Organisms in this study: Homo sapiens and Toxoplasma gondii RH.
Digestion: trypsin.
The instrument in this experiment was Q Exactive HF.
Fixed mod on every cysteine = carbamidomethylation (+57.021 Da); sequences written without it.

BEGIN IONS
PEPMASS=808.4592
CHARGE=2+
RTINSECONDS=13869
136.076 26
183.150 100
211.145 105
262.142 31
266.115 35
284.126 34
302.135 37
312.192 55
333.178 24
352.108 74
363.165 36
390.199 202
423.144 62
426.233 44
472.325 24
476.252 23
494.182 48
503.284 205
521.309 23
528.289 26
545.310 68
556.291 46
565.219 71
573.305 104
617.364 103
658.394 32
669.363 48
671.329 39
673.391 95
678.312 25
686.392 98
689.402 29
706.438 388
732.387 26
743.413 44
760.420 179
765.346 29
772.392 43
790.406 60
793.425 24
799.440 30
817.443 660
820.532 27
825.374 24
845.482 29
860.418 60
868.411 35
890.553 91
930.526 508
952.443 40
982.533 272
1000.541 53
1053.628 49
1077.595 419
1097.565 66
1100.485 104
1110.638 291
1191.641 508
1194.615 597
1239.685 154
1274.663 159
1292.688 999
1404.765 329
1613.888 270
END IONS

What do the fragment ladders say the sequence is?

A precursor at m/z 808.4592 with charge 2+ means a neutral mass of 1614.904 Da.

y ladder as read from the C-terminus, with water plus a proton (19.018) as the base:
y2 262.142: +243.124 = maybe D + K, or R + S; order not shown
y3 333.178: +71.036 = A
y4 390.199: +57.021 = G
y5 503.284: +113.085 = L/I
y7 673.391: +170.107 = maybe A + V, or G + L/I; order not shown
y8 760.420: +87.029 = S
y9 817.443: +57.023 = G
y10 930.526: +113.083 = L/I
y11 1077.595: +147.069 = F
y12 1191.641: +114.046 = N
y13 1292.688: +101.047 = T
The last y ion falls 323.22 short of MH+, which corresponds to residues left unassigned

Stepping through the b ions from the N-terminus, beginning from a proton (1.007):
b2 211.145: +210.138 = maybe L/I + P; order not shown
b ion 686.392: +475.247 = residues left unassigned
b ion 1000.541: +314.149 = maybe Q + W; order not shown

Given the precursor mass, the b ion at 211.145 and the y ion at 1292.688 break bonds that are 113.09 apart: L/I
Given the precursor mass, the b ion at 1000.541 and the y ion at 673.391 break bonds that are 57.01 apart: G
Given the precursor mass, the b ion at 1000.541 and the y ion at 503.284 break bonds that are 113.09 apart: L/I

What the steps support is {210.138}LTNFLGSGLLGA{243.124}; they leave the rest open. I and L are not distinguished.

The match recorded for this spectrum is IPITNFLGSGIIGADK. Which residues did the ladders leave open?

210.138 = IP (calculated 210.137)
243.124 = DK (calculated 243.122)
Calculated mass 1614.898 Da; observed 1614.904 Da.

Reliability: high
Peak assignments:
- 183.150: a2
- 211.145: b2
- 262.142: y2
- 312.192: PIT internal
- 333.178: y3
- 363.165: TNF internal
- 390.199: y4
- 426.233: PITN internal
- 476.252: ITNF internal
- 503.284: y5
- 521.309: b5-18
- 573.305: PITNF internal
- 658.394: a6
- 669.363: b6-17
- 673.391: y7
- 686.392: b6
- 760.420: y8
- 817.443: y9
- 930.526: y10
- 982.533: b10-18
- 1000.541: b10
- 1077.595: y11
- 1191.641: y12
- 1292.688: y13